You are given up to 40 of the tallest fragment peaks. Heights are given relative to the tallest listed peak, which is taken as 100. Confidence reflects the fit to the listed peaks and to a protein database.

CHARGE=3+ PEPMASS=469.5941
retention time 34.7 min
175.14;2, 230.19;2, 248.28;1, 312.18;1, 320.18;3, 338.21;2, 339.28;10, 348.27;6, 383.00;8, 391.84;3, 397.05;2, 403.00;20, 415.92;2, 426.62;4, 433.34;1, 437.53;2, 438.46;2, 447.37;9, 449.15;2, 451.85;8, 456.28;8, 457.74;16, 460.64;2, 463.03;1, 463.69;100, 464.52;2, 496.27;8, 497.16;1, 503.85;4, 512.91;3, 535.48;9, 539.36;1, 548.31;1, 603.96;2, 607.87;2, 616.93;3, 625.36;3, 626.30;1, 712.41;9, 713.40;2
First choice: EAHK[+229.1629]SEIAHR (confidence 0.99)
Chemical formula: C57[13C]4H100N19[15N]O18
Error: -1.7 ppm
Cleavages seen: 7 of 9
Source protein: Albumin (Alb, P02770)
Position in protein: 25-34
Order not shown by the fragments: E1-A2, A8-H9
Peak assignments: 320.18 [b3-H2O]; 339.28 [b4-H2O²⁺]; 391.84 [b5²⁺]; 403.00 [y8³⁺]; 447.37 [b6-H2O²⁺]; 456.28 [b6²⁺]; 463.69 [precursor-H2O³⁺]; 496.27 [y4]; 497.16 [y4 iso1]; 503.85 [b7-H2O²⁺]; 512.91 [b7²⁺]; 535.48 [y7²⁺]; 607.87 [b9-H2O²⁺]; 616.93 [b9²⁺]; 625.36 [y5]; 626.30 [y5 iso1]; 712.41 [y6]; 713.40 [y6 iso1]

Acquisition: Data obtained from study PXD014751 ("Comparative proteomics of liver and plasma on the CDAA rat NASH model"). The sample is from Rattus norvegicus. For digestion, trypsin was used. How were the spectra acquired? On Orbitrap Fusion Lumos, using CID. Fragment masses are of low resolution, good to about 0.5 m/z.